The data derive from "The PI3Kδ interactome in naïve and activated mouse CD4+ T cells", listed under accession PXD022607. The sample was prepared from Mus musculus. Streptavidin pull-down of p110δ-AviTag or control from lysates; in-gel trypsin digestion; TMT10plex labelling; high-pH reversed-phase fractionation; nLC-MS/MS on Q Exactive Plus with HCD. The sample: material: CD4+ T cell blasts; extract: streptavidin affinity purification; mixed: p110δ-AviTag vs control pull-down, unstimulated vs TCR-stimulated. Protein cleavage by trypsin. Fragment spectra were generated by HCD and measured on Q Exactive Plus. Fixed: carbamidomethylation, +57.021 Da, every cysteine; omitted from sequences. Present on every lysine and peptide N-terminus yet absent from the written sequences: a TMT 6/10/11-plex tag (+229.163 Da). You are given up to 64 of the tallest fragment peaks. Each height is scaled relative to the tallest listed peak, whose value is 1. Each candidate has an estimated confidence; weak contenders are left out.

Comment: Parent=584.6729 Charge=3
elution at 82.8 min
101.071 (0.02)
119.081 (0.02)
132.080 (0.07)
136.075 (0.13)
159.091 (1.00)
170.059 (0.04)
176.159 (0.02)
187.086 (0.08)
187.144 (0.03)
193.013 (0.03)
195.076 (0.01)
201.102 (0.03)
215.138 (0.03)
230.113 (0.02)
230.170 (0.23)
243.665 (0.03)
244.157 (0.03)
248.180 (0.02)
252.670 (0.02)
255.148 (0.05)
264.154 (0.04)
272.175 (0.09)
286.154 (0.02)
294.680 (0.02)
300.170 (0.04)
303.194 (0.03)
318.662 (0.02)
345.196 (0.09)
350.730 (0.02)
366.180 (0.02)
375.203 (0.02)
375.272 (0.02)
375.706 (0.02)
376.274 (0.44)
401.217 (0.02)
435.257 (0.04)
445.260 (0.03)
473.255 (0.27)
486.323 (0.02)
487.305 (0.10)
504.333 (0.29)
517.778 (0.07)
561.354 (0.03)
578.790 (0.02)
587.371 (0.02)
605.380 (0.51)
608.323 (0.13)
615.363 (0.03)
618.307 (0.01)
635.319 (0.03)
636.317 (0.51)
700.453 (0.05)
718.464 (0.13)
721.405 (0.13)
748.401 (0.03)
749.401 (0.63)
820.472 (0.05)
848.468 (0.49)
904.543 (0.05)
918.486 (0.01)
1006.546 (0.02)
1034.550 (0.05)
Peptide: DQYLVWLTQK
Match probability: 99%
Chemical formula: C77[13C]8H132N16[15N]2O21
Taxon: Mus musculus
Measured neutral mass: 1750.997 Da
Marked peaks:
376.27 → y(1)
504.33 → y(2)
252.67 → y(2) 2+
605.38 → y(3)
303.19 → y(3) 2+
718.46 → y(4)
904.54 → y(5)
345.20 → b(1)
473.26 → b(2)
636.32 → b(3)
749.40 → b(4)
848.47 → b(5)
1034.55 → b(6)
486.32 → y(2)-H2O
487.31 → y(2)-NH3
244.16 → y(2)-NH3 2+
587.37 → y(3)-H2O
294.68 → y(3)-NH3 2+
700.45 → y(4)-H2O
350.73 → y(4)-H2O 2+
618.31 → b(3)-H2O
445.26 → a(2)
608.32 → a(3)
721.41 → a(4)
820.47 → a(5)
187.14 → internal LT-CO
215.14 → internal LT
230.11 → internal TQ
272.18 → internal WL-CO
286.15 → internal VW
300.17 → internal WL
401.22 → internal WLT
101.07 → immonium Q
136.08 → immonium Y
159.09 → immonium W
230.17 → tag ion